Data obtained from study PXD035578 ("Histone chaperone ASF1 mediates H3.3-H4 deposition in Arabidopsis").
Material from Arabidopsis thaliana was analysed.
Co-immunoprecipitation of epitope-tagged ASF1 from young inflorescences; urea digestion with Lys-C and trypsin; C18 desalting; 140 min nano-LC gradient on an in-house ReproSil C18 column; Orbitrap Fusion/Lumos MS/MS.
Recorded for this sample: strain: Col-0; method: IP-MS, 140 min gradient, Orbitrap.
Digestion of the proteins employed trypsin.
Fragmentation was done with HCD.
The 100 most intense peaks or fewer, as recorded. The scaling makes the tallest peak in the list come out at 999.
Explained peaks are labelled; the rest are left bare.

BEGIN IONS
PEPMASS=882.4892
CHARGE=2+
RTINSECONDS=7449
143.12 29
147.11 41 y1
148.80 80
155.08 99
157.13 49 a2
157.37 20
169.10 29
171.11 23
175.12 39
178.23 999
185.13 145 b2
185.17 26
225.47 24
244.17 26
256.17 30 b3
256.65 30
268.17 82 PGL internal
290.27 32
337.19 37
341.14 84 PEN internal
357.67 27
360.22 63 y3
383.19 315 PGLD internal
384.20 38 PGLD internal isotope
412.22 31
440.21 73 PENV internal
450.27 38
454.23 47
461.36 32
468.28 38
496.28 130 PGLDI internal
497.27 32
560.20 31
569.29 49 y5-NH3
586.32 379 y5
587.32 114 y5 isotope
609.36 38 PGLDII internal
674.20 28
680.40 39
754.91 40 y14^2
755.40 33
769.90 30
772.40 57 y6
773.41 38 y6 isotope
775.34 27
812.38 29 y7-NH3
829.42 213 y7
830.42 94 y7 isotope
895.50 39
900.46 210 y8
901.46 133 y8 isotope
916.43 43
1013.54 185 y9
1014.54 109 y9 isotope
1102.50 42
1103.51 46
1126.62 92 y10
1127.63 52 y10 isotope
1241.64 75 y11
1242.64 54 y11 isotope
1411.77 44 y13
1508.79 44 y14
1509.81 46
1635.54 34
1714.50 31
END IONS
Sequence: IAAPGLDIIAGWPENVK, 0.99
Modified residues: none; Molecular formula: C82H130N20O23; Calculated monoisotopic mass: 1762.9618 Da; Intensity explained: 58%; Bonds covered: 12 of 16; Precursor neutral mass: 1762.964 Da; Termini: one end was not made by the enzyme; Order not shown by the fragments: I1-A2, G5-L6, P13-E14, N15-V16